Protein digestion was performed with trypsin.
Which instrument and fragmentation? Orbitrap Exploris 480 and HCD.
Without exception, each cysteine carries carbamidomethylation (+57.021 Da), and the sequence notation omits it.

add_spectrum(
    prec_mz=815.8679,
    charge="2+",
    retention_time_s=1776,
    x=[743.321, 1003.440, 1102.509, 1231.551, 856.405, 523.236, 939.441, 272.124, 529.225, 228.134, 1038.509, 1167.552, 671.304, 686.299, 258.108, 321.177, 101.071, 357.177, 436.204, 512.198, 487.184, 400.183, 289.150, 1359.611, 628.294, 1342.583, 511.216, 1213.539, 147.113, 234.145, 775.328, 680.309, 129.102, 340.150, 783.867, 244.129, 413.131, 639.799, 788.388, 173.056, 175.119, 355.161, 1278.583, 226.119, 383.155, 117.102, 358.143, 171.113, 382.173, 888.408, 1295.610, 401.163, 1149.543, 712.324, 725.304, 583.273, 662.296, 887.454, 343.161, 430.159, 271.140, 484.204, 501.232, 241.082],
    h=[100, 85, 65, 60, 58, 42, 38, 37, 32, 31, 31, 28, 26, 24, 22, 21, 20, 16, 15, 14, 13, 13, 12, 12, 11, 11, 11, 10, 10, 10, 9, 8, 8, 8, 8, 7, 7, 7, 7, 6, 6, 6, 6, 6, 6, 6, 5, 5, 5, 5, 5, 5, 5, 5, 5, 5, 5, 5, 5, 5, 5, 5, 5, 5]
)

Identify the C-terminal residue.
Lysine, K.

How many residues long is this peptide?
A total of 15 residues.

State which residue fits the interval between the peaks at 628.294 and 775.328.
Taking the difference yields 147.034, in agreement with methionine (M) with oxidation, residue mass 147.035.

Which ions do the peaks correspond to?
| m/z | ion |
|---|---|
| 743.32 | y7+ |
| 1003.44 | y9+ |
| 1102.51 | y10+ |
| 1231.55 | y11+ |
| 856.41 | y8+ |
| 523.24 | y5+ |
| 939.44 | y9-CH4SO+ |
| 272.12 | b3+ |
| 529.23 | b5+ |
| 228.13 | int. VQ |
| 1038.51 | y10-CH4SO+ |
| 1167.55 | y11-CH4SO+ |
| 671.30 | y12-H2O++ |
| 686.30 | y6+ |
| 258.11 | int. QE |
| 321.18 | y3+ |
| 101.07 | imm. Q |
| 357.18 | int. VQE |
| 436.20 | y4+ |
| 512.20 | b5-NH3+ |
| 400.18 | b4+ |
| 1359.61 | y12+ |
| 628.29 | b6+ |
| 1342.58 | y12-NH3+ |
| 511.22 | b5-H2O+ |
| 1213.54 | y11-H2O+ |
| 147.11 | y1+ |
| 234.15 | y2+ |
| 775.33 | b7+ |
| 680.31 | y12++ |
| 129.10 | y1-H2O+ |
| 783.87 | prec-CH4SO++ |
| 244.13 | a3+ |
| 173.06 | b2+ |
| 383.16 | b4-NH3+ |
| 171.11 | int. LG |
| 382.17 | b4-H2O+ |
| 888.41 | b8+ |
| 1295.61 | y12-CH4SO+ |
| 725.30 | y7-H2O+ |
| 343.16 | int. DVQ |
| 501.23 | a5+ |

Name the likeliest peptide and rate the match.
GDVQEVM(+15.99)LGYSDSSK [99%]

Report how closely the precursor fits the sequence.
Using the theoretical m/z of 815.8669, one obtains an error of +1.2 ppm.

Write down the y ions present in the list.
y1, y2, y3, y4, y5, y6, y7, y8, y9, y10, y11 and y12.

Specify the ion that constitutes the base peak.
Peak at m/z 743.321, assigned y7+: the last 7 residues (GYSDSSK), charge 1+.